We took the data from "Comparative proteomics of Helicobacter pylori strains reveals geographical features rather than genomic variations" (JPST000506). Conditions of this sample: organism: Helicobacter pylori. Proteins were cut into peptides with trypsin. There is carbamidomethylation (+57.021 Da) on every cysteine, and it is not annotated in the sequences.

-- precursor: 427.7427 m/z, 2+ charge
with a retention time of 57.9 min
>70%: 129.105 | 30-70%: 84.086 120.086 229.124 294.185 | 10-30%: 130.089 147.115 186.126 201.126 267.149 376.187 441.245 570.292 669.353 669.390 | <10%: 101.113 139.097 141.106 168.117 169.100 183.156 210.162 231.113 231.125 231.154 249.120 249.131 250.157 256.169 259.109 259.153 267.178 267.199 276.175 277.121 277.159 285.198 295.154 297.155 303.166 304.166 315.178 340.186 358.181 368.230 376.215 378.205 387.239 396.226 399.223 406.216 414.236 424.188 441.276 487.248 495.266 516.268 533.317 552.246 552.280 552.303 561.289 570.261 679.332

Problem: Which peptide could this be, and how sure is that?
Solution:
#1 GKVEFFK (confidence 0.99)

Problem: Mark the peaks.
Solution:
- 130.089: y(1)-17
- 147.115: y(1)
- 169.100: b(2)-17
- 186.126: b(2)
- 267.178: b(3)-18
- 277.159: y(2)-17
- 294.185: y(2)
- 376.187: int VEF
- 396.226: b(4)-18
- 414.236: b(4)
- 424.188: int EFF
- 441.245: y(3)
- 552.280: y(4)-18
- 570.292: y(4)
- 669.353: y(5)

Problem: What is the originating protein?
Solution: DUF953 domain-containing protein (C2R72_00835, A0A2T6Q139, Helicobacter pylori), residues 47 to 53; the same sequence is also encoded elsewhere (other genes: 15).

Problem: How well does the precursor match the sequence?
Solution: Error +1.2 ppm vs. calculated m/z 427.7422.

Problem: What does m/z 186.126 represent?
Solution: m/z 186.126 is b(2): the first 2 residues (GK), charge 1+.

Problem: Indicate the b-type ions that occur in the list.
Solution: b2 and b4.